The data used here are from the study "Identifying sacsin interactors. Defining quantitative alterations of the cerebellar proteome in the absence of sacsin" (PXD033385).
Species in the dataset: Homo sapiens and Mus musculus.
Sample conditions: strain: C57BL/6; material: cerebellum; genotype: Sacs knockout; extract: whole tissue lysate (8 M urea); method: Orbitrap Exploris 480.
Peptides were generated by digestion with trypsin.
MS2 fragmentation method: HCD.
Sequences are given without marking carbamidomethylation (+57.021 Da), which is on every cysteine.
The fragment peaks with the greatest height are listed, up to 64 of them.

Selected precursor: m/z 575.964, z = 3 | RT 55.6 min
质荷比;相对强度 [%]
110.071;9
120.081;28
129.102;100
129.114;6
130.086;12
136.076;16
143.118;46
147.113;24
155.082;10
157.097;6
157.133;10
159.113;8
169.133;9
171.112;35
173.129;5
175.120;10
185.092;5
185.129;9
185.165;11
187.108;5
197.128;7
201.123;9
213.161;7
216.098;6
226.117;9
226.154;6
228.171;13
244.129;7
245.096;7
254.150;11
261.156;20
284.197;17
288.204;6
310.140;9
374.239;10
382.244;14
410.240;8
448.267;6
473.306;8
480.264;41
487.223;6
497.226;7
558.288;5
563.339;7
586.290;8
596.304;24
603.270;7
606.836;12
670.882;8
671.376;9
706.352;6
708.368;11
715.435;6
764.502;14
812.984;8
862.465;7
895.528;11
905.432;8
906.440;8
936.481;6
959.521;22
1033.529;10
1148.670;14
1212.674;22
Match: VPVGDQPPDIEYQIR (confidence 90%)
Elemental formula: C77H120N20O25
Calculated monoisotopic mass: 1724.8733 Da
Bonds covered: 8 of 14
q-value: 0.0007
Peak assignments:
m/z 596.304: b6
m/z 136.076: imm Y
m/z 708.368: y5
m/z 175.120: y1
m/z 1033.529: y8
m/z 169.133: a2
m/z 906.440: b9 isotope
m/z 905.432: b9
m/z 197.128: b2
m/z 936.481: y7
m/z 129.114: imm R
m/z 288.204: y2